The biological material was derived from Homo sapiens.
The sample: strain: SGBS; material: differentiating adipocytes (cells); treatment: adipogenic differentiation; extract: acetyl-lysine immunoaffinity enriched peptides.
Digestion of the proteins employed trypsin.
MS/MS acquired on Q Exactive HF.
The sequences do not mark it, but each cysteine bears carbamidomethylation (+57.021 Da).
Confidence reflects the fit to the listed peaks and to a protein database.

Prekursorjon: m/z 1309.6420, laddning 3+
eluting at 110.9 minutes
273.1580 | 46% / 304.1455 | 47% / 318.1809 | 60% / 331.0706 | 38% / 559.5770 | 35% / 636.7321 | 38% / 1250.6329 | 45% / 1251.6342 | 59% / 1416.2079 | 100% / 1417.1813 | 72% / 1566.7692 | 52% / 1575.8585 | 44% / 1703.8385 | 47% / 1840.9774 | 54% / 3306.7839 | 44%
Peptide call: VAFYWEGNEPGETTQITYHQLLVQVCQFSNVLR, probability 0.60
Neutral mass: 3925.904 Da
Fragment matches:
- 1250.6329: y10
- 1575.8585: y13 +LLV
- 1840.9774: y15 +HQ
- 1416.2079: y24 2+
- 318.1809: b3 +VAF
- 1251.6342: y10 13C